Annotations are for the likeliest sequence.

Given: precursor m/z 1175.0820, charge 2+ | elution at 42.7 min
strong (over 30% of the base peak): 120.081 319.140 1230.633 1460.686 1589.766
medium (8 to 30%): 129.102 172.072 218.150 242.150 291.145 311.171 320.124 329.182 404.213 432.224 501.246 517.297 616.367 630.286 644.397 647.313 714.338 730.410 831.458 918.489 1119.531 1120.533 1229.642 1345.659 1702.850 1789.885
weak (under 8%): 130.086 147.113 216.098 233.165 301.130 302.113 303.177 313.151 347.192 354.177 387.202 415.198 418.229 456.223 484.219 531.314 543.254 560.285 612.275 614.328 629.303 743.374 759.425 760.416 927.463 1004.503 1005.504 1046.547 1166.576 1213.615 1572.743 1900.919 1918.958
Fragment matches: -
Match: unidentified
Measured neutral mass: 2348.149 Da

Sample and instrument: Organisms in this study: Caenorhabditis elegans and Homo sapiens. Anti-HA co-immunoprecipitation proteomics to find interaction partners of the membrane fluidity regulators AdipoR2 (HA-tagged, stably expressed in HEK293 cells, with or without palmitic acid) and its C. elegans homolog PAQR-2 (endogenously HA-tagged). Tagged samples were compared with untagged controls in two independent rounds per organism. Protease: trypsin. Fragmentation by HCD.